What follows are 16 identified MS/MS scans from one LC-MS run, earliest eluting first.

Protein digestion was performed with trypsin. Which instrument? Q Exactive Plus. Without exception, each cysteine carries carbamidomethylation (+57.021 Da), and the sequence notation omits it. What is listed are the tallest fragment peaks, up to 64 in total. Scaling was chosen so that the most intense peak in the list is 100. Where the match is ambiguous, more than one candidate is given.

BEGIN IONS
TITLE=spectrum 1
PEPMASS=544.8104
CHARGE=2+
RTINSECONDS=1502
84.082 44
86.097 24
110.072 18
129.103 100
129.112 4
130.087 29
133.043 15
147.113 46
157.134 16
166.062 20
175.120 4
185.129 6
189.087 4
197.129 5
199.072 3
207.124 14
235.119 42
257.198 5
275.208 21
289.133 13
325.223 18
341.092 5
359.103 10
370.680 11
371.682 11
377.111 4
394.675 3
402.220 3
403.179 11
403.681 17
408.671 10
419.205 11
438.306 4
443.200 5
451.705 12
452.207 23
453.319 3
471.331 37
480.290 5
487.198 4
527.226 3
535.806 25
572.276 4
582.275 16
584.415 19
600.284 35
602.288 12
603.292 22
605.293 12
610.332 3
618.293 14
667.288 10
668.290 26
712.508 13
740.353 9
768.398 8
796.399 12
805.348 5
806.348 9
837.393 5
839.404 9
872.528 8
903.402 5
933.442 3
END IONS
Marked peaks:
y1 +K	147.113
y2 +K	275.208
y4 +PV	471.331
y5 +L	584.415
y6 +K	712.508
y8^2 +SC	480.290
b3 +ESC	377.111
b5 +KL	618.293
y1-H2O	129.103
y1-NH3	130.087
y2-H2O	257.198
y4-H2O	453.319
b2-H2O	199.072
b3-H2O	359.103
b4-H2O	487.198
b5-H2O	600.284
b7-H2O	796.399
a2	189.087
p-H2O^2	535.806
internal-PVK	325.223
internal-CKL	402.220
internal-KLPV	438.306
immonium K-NH3	84.082
immonium L/I	86.097
immonium C(cam)	133.043
Candidate: ESCKLPVKK
Est. probability: 0.99
Theoretical neutral mass: 1087.6060 Da
Precursor error: +0.3 ppm
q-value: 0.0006
Order not shown by the fragments: S2-C3, P6-V7

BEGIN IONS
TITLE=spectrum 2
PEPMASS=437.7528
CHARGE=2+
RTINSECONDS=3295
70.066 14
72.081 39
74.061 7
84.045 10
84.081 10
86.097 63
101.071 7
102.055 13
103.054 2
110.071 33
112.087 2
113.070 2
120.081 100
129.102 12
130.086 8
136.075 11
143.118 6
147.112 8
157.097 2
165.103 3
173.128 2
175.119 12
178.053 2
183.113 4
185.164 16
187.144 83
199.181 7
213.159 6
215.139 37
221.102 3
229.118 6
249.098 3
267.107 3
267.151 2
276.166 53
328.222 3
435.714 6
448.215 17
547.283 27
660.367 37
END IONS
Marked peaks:
y1 +R	175.119
y2 +T	276.166
y4 +GD	448.215
y5 +V	547.283
y6 +L	660.367
b2 +TL	215.139
b3 +L	328.222
a1	74.061
a2	187.144
internal-VG-CO	129.102
internal-VG	157.097
internal-LV-CO	185.164
internal-LV	213.159
immonium V	72.081
immonium L/I	86.097
immonium R-NH3	112.087
Candidate: TLLVGDTR
Est. probability: 0.99
Theoretical neutral mass: 873.4920 Da
Precursor error: -1.1 ppm
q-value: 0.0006
Protein's organism: Plasmodium berghei
Order not shown by the fragments: T1-L2, G5-D6

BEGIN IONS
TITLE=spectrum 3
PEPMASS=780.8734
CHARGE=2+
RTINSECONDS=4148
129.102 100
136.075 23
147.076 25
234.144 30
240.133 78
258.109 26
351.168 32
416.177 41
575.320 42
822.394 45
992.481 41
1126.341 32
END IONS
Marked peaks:
y2 +SK	234.144
y5 +PIM	575.320
y7 +CS	822.394
y9 +AV	992.481
b2 +(pyro)-QK	240.133
y1-H2O	129.102
b3-H2O	351.168
Candidate: (pyro)-QKEAEAVCSPIMSK
Est. probability: 0.90
Theoretical neutral mass: 1559.7324 Da
Precursor error: -0.1 ppm
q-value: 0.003
Protein's organism: Plasmodium berghei
Order not shown by the fragments: Q1-K2, E3-E5, A6-V7, C8-S9, P10-M12, S13-K14

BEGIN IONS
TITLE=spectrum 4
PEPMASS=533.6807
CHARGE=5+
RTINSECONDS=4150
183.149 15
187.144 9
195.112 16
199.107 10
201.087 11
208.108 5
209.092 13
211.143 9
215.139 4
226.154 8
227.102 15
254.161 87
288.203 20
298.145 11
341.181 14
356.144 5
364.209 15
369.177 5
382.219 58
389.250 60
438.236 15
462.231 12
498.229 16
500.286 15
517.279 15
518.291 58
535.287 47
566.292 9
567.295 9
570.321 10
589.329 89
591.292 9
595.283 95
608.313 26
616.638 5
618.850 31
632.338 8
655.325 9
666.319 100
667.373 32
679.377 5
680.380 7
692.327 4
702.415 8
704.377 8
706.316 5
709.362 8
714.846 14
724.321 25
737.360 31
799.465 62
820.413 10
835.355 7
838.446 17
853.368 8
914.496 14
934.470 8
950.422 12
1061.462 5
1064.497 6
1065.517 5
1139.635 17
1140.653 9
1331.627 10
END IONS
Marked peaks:
y2 +IR	288.203
y3 +T	389.250
y4 +E	518.291
y5 +A	589.329
y6 +L	702.415
y7 +P	799.465
y8 +D	914.496
y10 +PK	1139.635
y10^2	570.321
y11^2 +P	618.850
y12^2 +P	667.373
b2 +RP	254.161
b3 +Q	382.219
b5 +PE	608.313
b6 +E	737.360
b6^2	369.177
b11	1331.627
b11^2	666.319
b12^2 +P	714.846
y4-H2O	500.286
b3-H2O	364.209
b5-NH3	591.292
a6	709.362
internal-PL-CO	183.149
internal-TI-CO	187.144
internal-PP	195.112
internal-PE-CO	199.107
internal-AE	201.087
internal-PE-H2O	209.092
internal-PL	211.143
internal-TI	215.139
internal-PK	226.154
internal-PE	227.102
internal-PKD	341.181
internal-PEE	356.144
internal-PPKD	438.236
internal-PRED	498.229
internal-PPPKD	535.287
internal-PPRED	595.283
internal-PPPKDP	632.338
Candidate: RPQPEEPPREDPPPKDPLAETIR
Est. probability: 0.99
Theoretical neutral mass: 2663.3667 Da
Precursor error: +0.1 ppm
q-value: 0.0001
Order not shown by the fragments: R1-P2, P4-E5, P7-D11, P14-K15, I22-R23

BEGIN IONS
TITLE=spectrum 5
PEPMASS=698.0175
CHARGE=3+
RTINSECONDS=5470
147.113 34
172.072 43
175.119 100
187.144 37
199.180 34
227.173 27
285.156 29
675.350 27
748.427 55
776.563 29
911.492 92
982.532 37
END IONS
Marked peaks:
y1 +R	175.119
y7	748.427
y8 +Y	911.492
y9 +A	982.532
b2 +LL	227.173
a2	199.180
Candidate: LLFQM(ox)DSSATAYGSTISKR
Est. probability: 0.90
Theoretical neutral mass: 2091.0307 Da
Precursor error: +0.0 ppm
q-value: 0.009
Order not shown by the fragments: F3-T10, G13-K18

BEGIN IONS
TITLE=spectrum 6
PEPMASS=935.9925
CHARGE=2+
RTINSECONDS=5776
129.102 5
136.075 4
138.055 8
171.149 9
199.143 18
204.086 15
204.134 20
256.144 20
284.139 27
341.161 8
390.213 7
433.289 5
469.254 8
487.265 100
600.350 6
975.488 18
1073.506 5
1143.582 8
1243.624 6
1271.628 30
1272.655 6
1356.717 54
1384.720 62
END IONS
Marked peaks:
y2 +GK	204.134
y3 +W	390.213
y4 +P	487.265
y5 +I	600.350
b2 +VV	199.143
b8	975.488
b10 +PA	1143.582
b11 +Q	1271.628
b12 +I	1384.720
y1-H2O	129.102
y4-H2O	469.254
a2	171.149
a12	1356.717
internal-PW-CO	256.144
internal-PW	284.139
internal-PWG	341.161
immonium Y	136.075
Candidate: VVVYNERDPAQIPWGK
Est. probability: 0.90
Theoretical neutral mass: 1869.9737 Da
Precursor error: -1.8 ppm
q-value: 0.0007
Protein's organism: Plasmodium berghei
Order not shown by the fragments: V3-D8, P9-A10, G15-K16

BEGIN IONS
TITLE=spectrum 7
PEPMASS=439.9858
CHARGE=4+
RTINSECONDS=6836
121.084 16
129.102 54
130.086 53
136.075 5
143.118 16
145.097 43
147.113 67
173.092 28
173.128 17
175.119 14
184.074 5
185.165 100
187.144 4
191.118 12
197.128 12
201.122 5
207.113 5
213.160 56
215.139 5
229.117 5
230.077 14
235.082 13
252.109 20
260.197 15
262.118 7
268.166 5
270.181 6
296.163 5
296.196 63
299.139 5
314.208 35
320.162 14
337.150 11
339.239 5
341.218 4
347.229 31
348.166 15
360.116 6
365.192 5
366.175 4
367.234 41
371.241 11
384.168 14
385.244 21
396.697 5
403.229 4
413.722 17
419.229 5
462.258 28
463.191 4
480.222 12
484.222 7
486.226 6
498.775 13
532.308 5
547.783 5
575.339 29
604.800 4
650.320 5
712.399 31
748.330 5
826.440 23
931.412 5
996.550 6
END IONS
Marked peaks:
y1 +K	147.113
y2 +L	260.197
y3 +S	347.229
y4 +D	462.258
y5 +L	575.339
y6 +H	712.399
y7 +N	826.440
y7^2	413.722
y9 +GL	996.550
y9^2	498.775
b2 +VI	213.160
b3 +T	314.208
b4 +A	385.244
b5 +F	532.308
y1-H2O	129.102
y1-NH3	130.086
y10-NH3^2	547.783
y11-NH3^2	604.800
b3-H2O	296.196
b4-H2O	367.234
a2	185.165
internal-TA-CO	145.097
internal-TA	173.092
internal-SL-CO	173.128
internal-IT-CO	187.144
internal-IT-H2O	197.128
internal-SL	201.122
internal-IT	215.139
internal-LD	229.117
internal-ND	230.077
internal-NH	252.109
internal-FN	262.118
internal-TAF	320.162
internal-LNH	365.192
internal-HLD	366.175
internal-NHLD	480.222
Candidate: VITAFNDGLNHLDSLK
Est. probability: 0.99
Theoretical neutral mass: 1755.9155 Da
Precursor error: -0.8 ppm
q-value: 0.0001
Order not shown by the fragments: V1-I2, N6-D7, G8-L9

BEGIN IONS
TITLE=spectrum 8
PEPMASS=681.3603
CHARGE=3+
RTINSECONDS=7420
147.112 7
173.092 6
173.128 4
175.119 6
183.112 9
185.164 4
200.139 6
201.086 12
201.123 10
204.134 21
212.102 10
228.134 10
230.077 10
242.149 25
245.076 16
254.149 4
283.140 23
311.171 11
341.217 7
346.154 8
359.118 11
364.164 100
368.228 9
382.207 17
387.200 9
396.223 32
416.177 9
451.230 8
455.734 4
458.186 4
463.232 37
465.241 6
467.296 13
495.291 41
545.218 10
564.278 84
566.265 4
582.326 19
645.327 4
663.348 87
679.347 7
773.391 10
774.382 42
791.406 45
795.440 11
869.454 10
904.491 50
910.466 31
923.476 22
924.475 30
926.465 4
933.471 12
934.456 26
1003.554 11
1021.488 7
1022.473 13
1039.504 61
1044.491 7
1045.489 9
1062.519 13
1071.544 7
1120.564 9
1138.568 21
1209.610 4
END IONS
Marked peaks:
y1 +K	147.112
y2 +G	204.134
y3 +C	364.164
y4 +V	463.232
y5 +T	564.278
y6 +V	663.348
y7 +Q	791.406
y8 +L	904.491
y9 +V	1003.554
y14^2	774.382
y17^2 +NAI	923.476
b3 +VPN	311.171
b4 +A	382.207
b5 +I	495.291
b6 +S	582.326
b8 +VN	795.440
b9 +D	910.466
b10 +E	1039.504
b11 +V	1138.568
y3-H2O	346.154
y7-H2O	773.391
y7-H2O^2	387.200
b10-H2O	1021.488
b10-NH3	1022.473
b11-H2O	1120.564
a5	467.296
internal-IS-CO	173.128
internal-IS-H2O	183.112
internal-QV-CO	200.139
internal-IS	201.123
internal-PN	212.102
internal-QV	228.134
internal-ND	230.077
internal-LQ	242.149
internal-DE	245.076
internal-PNA	283.140
internal-VLQ	341.217
internal-NDE	359.118
internal-PNAI	396.223
internal-SVND	416.177
internal-VNDE	458.186
Candidate: VPNAISVNDEVLQVTVCGK
Est. probability: 0.99
Theoretical neutral mass: 2041.0514 Da
Precursor error: +3.8 ppm
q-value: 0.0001
Order not shown by the fragments: V1-P2, V7-N8

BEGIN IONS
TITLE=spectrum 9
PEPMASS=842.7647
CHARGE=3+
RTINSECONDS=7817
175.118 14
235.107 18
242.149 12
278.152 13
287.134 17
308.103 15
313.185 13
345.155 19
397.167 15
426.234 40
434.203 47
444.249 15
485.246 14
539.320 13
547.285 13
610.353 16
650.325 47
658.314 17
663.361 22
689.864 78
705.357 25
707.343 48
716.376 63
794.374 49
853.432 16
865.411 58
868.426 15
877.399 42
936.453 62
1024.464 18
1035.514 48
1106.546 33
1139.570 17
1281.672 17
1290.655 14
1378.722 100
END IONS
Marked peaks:
y2 +MK	278.152
y6	716.376
y7 +H	853.432
y11	1281.672
y12 +P	1378.722
y12^2	689.864
b2 +FS	235.107
b4 +QA	434.203
b5 +L	547.285
b3-H2O	345.155
b6-NH3	658.314
internal-SQA	287.134
internal-QAL	313.185
internal-PPFLAH	663.361
Candidate: FSQALQLGDSTPPFLAHPNVQMK
Est. probability: 0.90
Theoretical neutral mass: 2525.2737 Da
Precursor error: -0.6 ppm
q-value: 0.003
Order not shown by the fragments: F1-S2, Q3-A4, Q6-T11, P13-A16, P18-Q21, M22-K23

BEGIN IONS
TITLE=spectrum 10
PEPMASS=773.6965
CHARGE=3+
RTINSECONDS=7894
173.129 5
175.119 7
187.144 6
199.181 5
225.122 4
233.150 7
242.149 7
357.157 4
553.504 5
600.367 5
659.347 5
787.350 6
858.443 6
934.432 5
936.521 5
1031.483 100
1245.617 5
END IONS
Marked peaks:
y1 +R	175.119
y7	934.432
y8 +P	1031.483
y10 +TL	1245.617
b2 +IQ	242.149
b2-NH3	225.122
internal-PVC	357.157
Candidate: IQCVDGNWTTLPVCIEEER
Est. probability: 0.90
Theoretical neutral mass: 2318.0671 Da
Precursor error: +0.2 ppm
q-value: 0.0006
Order not shown by the fragments: I1-Q2, C3-T9, T10-L11, V13-E18

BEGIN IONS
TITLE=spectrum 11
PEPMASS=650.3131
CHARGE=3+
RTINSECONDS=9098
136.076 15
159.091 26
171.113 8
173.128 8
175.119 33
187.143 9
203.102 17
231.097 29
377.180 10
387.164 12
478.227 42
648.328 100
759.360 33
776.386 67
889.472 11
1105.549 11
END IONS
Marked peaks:
y1 +R	175.119
y3 +SD	377.180
y4 +T	478.227
y6 +GL	648.328
y7 +Q	776.386
y8 +L	889.472
y10 +DT	1105.549
b2 +TE	231.097
y7-NH3	759.360
a2	203.102
internal-GL	171.113
internal-EAW	387.164
immonium W	159.091
Candidate: TELNEAWDTLQGLTSDR
Est. probability: 0.99
Theoretical neutral mass: 1947.9174 Da
Precursor error: +0.0 ppm
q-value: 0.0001
Order not shown by the fragments: T1-E2, L3-W7, D8-T9, G12-L13, S15-D16

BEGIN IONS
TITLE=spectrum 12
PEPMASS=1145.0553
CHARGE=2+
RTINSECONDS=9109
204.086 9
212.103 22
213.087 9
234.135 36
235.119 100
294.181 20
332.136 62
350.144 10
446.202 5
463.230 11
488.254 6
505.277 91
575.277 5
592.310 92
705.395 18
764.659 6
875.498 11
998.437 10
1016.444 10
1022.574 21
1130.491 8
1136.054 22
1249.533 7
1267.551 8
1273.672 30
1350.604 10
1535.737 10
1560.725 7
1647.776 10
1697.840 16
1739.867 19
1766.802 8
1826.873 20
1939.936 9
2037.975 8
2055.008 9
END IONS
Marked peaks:
y2 +FK	294.181
y4 +PN	505.277
y5 +S	592.310
y6 +I	705.395
y8 +GL	875.498
y9 +F	1022.574
y11 +NH	1273.672
y13 +FD	1535.737
y15 +GF	1739.867
y16 +S	1826.873
y18 +DL	2055.008
b2 +HP	235.119
b3 +D	350.144
b4 +L	463.230
b9	1016.444
b10 +N	1130.491
b11 +H	1267.551
y4-NH3	488.254
y5-NH3	575.277
y18-NH3	2037.975
b3-H2O	332.136
b9-H2O	998.437
b11-H2O	1249.533
b16-H2O	1766.802
p-H2O^2	1136.054
internal-PN	212.103
internal-PD	213.087
internal-SPNF	446.202
Candidate: HPDLSGFFDNHFGLISPNFK
Est. probability: 0.99
Theoretical neutral mass: 2288.1015 Da
Precursor error: -2.4 ppm
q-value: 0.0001
Order not shown by the fragments: H1-P2, G6-F7, F8-D9, G13-L14, P17-N18, F19-K20

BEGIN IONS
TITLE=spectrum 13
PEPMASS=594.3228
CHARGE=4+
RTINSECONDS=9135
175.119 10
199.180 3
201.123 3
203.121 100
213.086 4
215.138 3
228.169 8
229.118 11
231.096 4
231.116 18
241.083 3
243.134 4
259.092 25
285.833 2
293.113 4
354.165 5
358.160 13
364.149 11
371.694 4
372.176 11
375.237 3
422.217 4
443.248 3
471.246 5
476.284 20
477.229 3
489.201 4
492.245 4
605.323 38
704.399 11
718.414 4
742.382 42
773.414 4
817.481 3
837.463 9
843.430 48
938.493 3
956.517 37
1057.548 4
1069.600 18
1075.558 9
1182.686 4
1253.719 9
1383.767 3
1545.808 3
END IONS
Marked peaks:
y1 +R	175.119
y3 +SI	375.237
y4 +T	476.284
y5 +E	605.323
y6 +H	742.382
y6^2	371.694
y7 +T	843.430
y7^2	422.217
y8 +L	956.517
y9 +L	1069.600
y10 +L	1182.686
y11 +A	1253.719
y13 +YE	1545.808
y13^2	773.414
y14^2 +K	837.463
b2 +MV	231.116
b4 +EE	489.201
y8-H2O	938.493
a2	203.121
internal-SI	201.123
internal-ET-H2O	213.086
internal-LT	215.138
internal-VK	228.169
internal-VE	229.118
internal-ET	231.096
internal-EE-H2O	241.083
internal-EI	243.134
internal-EE	259.092
internal-YE	293.113
internal-EEI-H2O	354.165
internal-VEE	358.160
internal-YEA	364.149
internal-EEI	372.176
internal-VEEI	471.246
internal-KYEA	492.245
Candidate: MVEEIVKYEALLLTHETSIR
Est. probability: 0.99
Theoretical neutral mass: 2373.2614 Da
Precursor error: +0.3 ppm
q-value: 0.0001
Order not shown by the fragments: M1-V2, I5-V6, Y8-E9, S18-I19

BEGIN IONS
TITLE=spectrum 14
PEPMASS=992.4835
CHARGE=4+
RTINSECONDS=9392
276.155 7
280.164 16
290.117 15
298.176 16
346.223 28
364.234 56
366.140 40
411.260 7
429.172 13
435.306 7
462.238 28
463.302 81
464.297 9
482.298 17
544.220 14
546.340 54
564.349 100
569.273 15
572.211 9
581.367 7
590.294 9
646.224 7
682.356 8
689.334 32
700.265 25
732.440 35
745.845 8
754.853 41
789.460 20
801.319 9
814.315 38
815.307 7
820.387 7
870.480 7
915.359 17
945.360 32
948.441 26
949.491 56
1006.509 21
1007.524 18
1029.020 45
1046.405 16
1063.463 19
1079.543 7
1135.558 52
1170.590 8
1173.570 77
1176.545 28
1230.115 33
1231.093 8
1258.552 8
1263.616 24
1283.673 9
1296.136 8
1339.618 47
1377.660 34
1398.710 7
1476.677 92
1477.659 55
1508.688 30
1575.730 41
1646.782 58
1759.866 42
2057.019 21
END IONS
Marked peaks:
y2 +EK	276.155
y3 +W	462.238
y4 +Q	590.294
y6 +TE	820.387
y7 +Q	948.441
y8 +D	1063.463
y9 +L	1176.545
y10 +Y	1339.618
y11 +H	1476.677
y12 +V	1575.730
y13 +A	1646.782
y14 +I	1759.866
y17 +PTV	2057.019
y17^2	1029.020
y18^2 +T	1079.543
y20^2 +GM	1173.570
y21^2 +I	1230.115
b3 +HLI	364.234
b4 +V	463.302
b5 +T	564.349
b7 +PA	732.440
b8 +G	789.460
b9 +C	949.491
b10 +G	1006.509
b11 +E	1135.558
b12 +Q	1263.616
b13 +N	1377.660
b13^2	689.334
b14 +M	1508.688
b14^2	754.853
b3-H2O	346.223
b5-H2O	546.340
b14-H2O^2	745.845
a4	435.306
internal-VTP-H2O	280.164
internal-GMT	290.117
internal-VTP	298.176
internal-IVTP	411.260
internal-GEQN	429.172
internal-PTVIA	482.298
internal-PAGCGE	572.211
internal-PTVIAV	581.367
Candidate: HLIVTPAGCGEQNMIGMTPTVIAVHYLDQTEQWEK
Est. probability: 0.99
Theoretical neutral mass: 3965.9114 Da
Precursor error: -1.6 ppm
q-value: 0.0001
Order not shown by the fragments: H1-I3, P6-A7, G16-M17, P19-V21, T30-E31, E34-K35

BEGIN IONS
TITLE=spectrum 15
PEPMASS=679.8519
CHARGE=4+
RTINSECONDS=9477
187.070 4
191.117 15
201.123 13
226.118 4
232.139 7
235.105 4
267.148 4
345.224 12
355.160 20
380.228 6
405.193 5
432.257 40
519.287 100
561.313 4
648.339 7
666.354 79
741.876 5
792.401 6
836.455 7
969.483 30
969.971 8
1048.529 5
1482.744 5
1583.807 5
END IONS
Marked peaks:
y2 +GR	232.139
y3 +L	345.224
y4 +S	432.257
y5 +S	519.287
y6 +F	666.354
y8 +GL	836.455
b3 +AFW	405.193
b12	1482.744
b12^2	741.876
b13 +T	1583.807
b13^2	792.401
b17^2	969.483
y6-H2O	648.339
a2	191.117
internal-EG	187.070
internal-LS	201.123
internal-FS	235.105
internal-PAEG	355.160
Candidate: AFWLDLSHNRLETPAEGLFSSLGR
Est. probability: 0.90
Theoretical neutral mass: 2715.3769 Da
Precursor error: +0.6 ppm
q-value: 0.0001
Order not shown by the fragments: A1-W3, L4-E12, P14-E16, G23-R24

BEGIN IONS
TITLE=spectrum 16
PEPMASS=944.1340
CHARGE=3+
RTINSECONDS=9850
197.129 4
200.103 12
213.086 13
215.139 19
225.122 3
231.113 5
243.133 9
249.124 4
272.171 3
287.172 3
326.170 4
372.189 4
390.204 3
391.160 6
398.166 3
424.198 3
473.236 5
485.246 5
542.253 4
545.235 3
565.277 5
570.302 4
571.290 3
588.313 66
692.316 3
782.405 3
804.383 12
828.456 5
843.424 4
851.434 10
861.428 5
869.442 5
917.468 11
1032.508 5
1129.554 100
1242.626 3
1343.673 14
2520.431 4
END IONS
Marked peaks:
y5	588.313
y7 +SE	804.383
y8 +I	917.468
y9 +D	1032.508
y10 +P	1129.554
y10^2	565.277
y11 +I	1242.626
y12 +T	1343.673
b2 +EI	243.133
b3 +F	390.204
y5-H2O	570.302
y5-NH3	571.290
b2-H2O	225.122
b3-H2O	372.189
b4-H2O	473.236
b8-H2O	861.428
a2	215.139
internal-PD	213.086
internal-FT-H2O	231.113
internal-FT	249.124
internal-IPD	326.170
internal-FQD	391.160
Candidate: EIFTSTSIFQDAFTIPDISEPGTWK
Est. probability: 0.90
Theoretical neutral mass: 2829.3749 Da
Precursor error: +1.9 ppm
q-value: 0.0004
Order not shown by the fragments: E1-I2, T4-F13, S19-E20, P21-K25